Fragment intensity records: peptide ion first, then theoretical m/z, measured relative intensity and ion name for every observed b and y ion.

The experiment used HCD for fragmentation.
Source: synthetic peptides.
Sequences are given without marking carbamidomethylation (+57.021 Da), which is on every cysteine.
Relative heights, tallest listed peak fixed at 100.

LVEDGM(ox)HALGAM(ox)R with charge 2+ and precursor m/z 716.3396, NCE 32
175.119=33.33 [y1], 213.160=100.00 [b2], 322.154=12.12 [y2], 342.202=12.12 [b3], 393.191=9.09 [y3], 450.213=87.89 [y4], 457.229=12.12 [b4], 459.718=6.06 [y8^2]
488.229=57.57 [y9^2], 514.251=24.24 [b5], 545.742=45.46 [y10^2], 563.297=66.65 [y5], 610.263=81.84 [y11^2], 634.334=78.81 [y6], 659.798=39.40 [y12^2], 661.286=6.06 [b6]
771.393=66.65 [y7], 798.345=18.18 [b7], 869.382=30.30 [b8], 975.450=21.22 [y9], 982.466=21.22 [b9], 1039.488=6.06 [b10], 1090.477=18.18 [y10], 1110.525=6.06 [b11]
1219.519=30.30 [y11]

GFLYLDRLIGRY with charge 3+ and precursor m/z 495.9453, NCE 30
205.097=14.00 [b2], 318.181=6.00 [b3], 389.240=11.00 [y6^2], 395.204=2.00 [y3], 446.754=7.00 [y7^2], 503.296=46.00 [y8^2], 508.288=2.00 [y4], 584.827=97.02 [y9^2]
621.372=3.00 [y5], 641.369=100.00 [y10^2]

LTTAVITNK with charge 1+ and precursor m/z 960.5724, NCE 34
147.113=8.00 [y1], 215.139=22.00 [b2], 261.156=37.01 [y2], 316.187=14.00 [b3], 362.203=98.00 [y3], 387.224=93.02 [b4], 475.287=77.98 [y4], 486.292=100.00 [b5]
574.356=23.00 [y5], 599.376=18.01 [b6], 645.393=13.00 [y6], 700.424=7.00 [b7], 746.441=15.00 [y7], 847.488=6.00 [y8]

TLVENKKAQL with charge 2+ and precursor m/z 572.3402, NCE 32
215.139=100.00 [b2], 314.207=10.00 [b3], 415.740=6.00 [y7^2], 459.293=12.00 [y4], 465.274=50.98 [y8^2], 506.793=6.00 [b9^2], 521.816=18.01 [y9^2], 587.388=9.00 [y5]
701.430=20.00 [y6], 830.473=39.99 [y7], 884.520=8.00 [b8], 929.541=66.99 [y8]

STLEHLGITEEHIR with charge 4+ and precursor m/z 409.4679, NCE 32
175.119=87.01 [y1], 189.087=30.00 [b2], 213.135=39.99 [y3^2], 277.656=16.00 [y4^2], 288.203=54.98 [y2], 342.177=5.00 [y5^2], 392.701=49.00 [y6^2], 402.219=62.99 [y10^3]
425.262=77.98 [y3], 445.233=7.00 [y11^3], 449.243=8.00 [y7^2], 477.754=32.01 [y8^2], 482.928=6.00 [y12^3], 534.296=28.00 [y9^2], 554.305=68.02 [y4], 602.825=16.00 [y10^2]
683.347=68.99 [y5], 784.395=100.00 [y6], 954.500=47.00 [y8], 1067.584=20.00 [y9]

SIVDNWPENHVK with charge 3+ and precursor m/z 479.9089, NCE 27
147.113=7.00 [y1], 201.123=34.01 [b2], 246.181=4.00 [y2], 300.192=2.00 [b3], 362.193=11.00 [y6^2], 383.240=4.00 [y3], 455.233=7.00 [y7^2], 497.283=5.00 [y4]
512.254=9.00 [y8^2], 529.262=2.00 [b5], 569.767=13.00 [y9^2], 619.302=40.99 [y10^2], 626.326=6.00 [y5], 675.844=1.00 [y11^2], 723.378=100.00 [y6], 909.458=8.00 [y7]
1023.501=4.00 [y8], 1138.528=2.00 [y9]

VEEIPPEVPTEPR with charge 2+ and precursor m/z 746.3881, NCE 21
229.118=5.00 [b2], 272.172=2.00 [y2], 358.161=26.00 [b3], 471.245=25.00 [b4], 511.269=100.00 [y9^2], 567.811=3.00 [y10^2], 568.298=3.00 [b5], 599.315=6.00 [y5]
632.333=1.00 [y11^2], 698.383=1.00 [y6], 893.461=4.00 [b8], 924.479=5.00 [y8], 1021.531=68.99 [y9], 1134.615=1.00 [y10], 1263.658=2.00 [y11]